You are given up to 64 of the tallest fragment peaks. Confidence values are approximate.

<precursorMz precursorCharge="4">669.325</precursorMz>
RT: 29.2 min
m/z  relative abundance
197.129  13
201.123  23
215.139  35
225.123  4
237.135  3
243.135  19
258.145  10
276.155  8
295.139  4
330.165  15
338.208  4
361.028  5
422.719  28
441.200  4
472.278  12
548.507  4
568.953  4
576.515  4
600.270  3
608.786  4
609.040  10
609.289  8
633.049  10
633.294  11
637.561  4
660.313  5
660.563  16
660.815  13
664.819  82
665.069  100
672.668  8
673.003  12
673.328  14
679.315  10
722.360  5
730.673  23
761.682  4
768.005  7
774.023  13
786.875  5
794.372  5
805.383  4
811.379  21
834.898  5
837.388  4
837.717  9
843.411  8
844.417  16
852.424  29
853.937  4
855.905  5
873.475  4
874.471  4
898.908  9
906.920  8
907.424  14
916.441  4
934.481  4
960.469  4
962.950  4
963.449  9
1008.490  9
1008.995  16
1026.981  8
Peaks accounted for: y2 276.155, y6 844.417, y6^2 422.719, y11^2 722.360, y12^2 786.875, y14^2 898.908, y15^2 962.950, y16^2 1026.981, y17^3 730.673, y19^3 811.379, y19^4 608.786, b2 243.135, y2-H2O 258.145, b2-H2O 225.123, b3-H2O 338.208, b15-H2O^2 906.920, b15-NH3^2 907.424, a2 215.139, parent-H2O^4 664.819, parent-NH3^4 665.069, y19^4 isotope 609.040, y19^4 2nd isotope 609.289, y15^2 isotope 963.449
Best hit: ELLEHQQSHEGERQEPRWEEK, 90%
Modifications: none | Molecular formula: C113H172N36O40 | Theoretical neutral mass: 2673.2532 Da | Intensity explained: 56% | Precursor neutral mass: 2673.271 Da

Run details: The analysed material came from Homo sapiens. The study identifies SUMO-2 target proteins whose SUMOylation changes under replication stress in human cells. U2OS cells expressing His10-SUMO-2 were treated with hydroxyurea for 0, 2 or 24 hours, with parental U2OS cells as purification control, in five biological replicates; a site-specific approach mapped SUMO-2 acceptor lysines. Conditions of this sample: strain: U2OS; treatment: hydroxyurea; time: 24 h; extract: His10-SUMO-2 conjugate purification (denaturing). Protein digestion was performed with trypsin. The peptide ions were fragmented by HCD.